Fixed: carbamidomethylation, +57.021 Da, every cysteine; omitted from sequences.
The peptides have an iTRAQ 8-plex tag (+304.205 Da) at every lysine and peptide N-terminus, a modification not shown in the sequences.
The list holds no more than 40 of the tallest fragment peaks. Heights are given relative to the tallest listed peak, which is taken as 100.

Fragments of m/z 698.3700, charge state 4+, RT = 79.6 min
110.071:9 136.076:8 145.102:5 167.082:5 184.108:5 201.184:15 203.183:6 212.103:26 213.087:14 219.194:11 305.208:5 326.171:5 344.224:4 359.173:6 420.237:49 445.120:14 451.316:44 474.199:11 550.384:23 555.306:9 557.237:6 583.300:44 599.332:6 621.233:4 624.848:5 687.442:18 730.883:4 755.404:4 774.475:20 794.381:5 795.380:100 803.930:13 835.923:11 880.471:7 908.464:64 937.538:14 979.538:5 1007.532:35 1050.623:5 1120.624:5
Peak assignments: 451.32 (y1 +K) | 550.38 (y2 +V) | 687.44 (y3 +H) | 344.22 (y3²⁺) | 774.48 (y4 +S) | 937.54 (y5 +Y) | 1050.62 (y6 +L) | 599.33 (y7²⁺ +M[Oxidation]) | 835.92 (y11²⁺) | 420.24 (b1 +D) | 583.30 (b2 +Y) | 795.38 (b4 +PD) | 908.46 (b5 +L) | 1007.53 (b6 +V) | 1120.62 (b7 +L) | 803.93 (y11-CH4SO²⁺) | 555.31 (a2) | 880.47 (a5) | 979.54 (a6) | 184.11 (internal-PN-CO) | 212.10 (internal-PN) | 213.09 (internal-PD) | 326.17 (internal-PDL) | 359.17 (internal-PNF) | 474.20 (internal-PNFD) | 621.23 (internal-PNFDM[Oxidation]) | 110.07 (immonium H) | 136.08 (immonium Y) | 305.21 (tag ion)
Candidate: DYPDLVLPNFDM[Oxidation]LYSHVK
Certainty: confident
PTMs: oxidation on M12 | Calculated mass: 2789.4560 Da | Precursor mass error: -1.8 ppm | Intensity explained: 88% | Bonds covered: 13 of 17 | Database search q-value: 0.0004 | Precursor neutral mass: 2789.451 Da | Residues whose order the peaks leave open: P3-D4, P8-D11

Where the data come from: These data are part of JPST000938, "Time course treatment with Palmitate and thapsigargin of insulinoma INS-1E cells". Organism(s): Rattus rattus. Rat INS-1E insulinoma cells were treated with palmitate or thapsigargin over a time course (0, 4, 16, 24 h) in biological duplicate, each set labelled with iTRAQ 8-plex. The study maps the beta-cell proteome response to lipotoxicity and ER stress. The sample: material: INS-1E insulinoma cells; strain: INS-1E. Digested with trypsin. Recorded with HCD fragmentation (instrument: LTQ Orbitrap Velos).